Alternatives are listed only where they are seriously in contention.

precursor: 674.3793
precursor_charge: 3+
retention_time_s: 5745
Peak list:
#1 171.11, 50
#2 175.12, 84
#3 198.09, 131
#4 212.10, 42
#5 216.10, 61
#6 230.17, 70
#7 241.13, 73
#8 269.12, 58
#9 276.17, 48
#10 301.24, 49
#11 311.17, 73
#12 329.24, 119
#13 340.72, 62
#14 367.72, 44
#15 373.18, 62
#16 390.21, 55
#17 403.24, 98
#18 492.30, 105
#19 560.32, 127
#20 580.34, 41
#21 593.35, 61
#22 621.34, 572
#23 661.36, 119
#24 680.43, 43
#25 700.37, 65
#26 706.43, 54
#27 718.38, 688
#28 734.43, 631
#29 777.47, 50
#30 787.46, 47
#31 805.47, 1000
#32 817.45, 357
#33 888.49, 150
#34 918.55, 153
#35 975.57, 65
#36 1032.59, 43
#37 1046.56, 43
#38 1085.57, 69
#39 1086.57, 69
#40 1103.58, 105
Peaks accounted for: 171.11 [int. LG], 175.12 [y1], 198.09 [int. NT-H2O], 216.10 [int. NT], 230.17 [intact tag], 276.17 [y2], 301.24 [a1], 329.24 [b1], 373.18 [y3-NH3], 390.21 [y3], 492.30 [b2], 560.32 [y5], 593.35 [a3], 621.34 [b3], 661.36 [y6], 700.37 [y7-H2O], 706.43 [a4], 718.38 [y7], 734.43 [b4], 777.47 [a5], 787.46 [b5-H2O], 805.47 [b5], 817.45 [y8], 888.49 [y9], 918.55 [b6], 975.57 [b7], 1032.59 [b8], 1046.56 [y11], 1085.57 [y12-H2O], 1086.57 [y12-H2O+i], 1103.58 [y12]
Possible identities:
- [+229.1629]-VYELALGGTAVGTGLNTR - 0.99
Modified residues: a TMT 6/10/11-plex tag on the N-terminus
Calculated mass: 2020.1156 Da
Matched intensity: 91%
Residues the ladder does not order: G14-L15

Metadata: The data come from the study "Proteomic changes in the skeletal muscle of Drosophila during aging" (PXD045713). The sample was sourced from Drosophila melanogaster. Recorded for this sample: run type: fraction series; strain: w1118; material: thorax (skeletal muscle), male; mixed conditions: age 1 week and 8 weeks; fraction: 3. Protease used: trypsin. Measured on Orbitrap Fusion (HCD).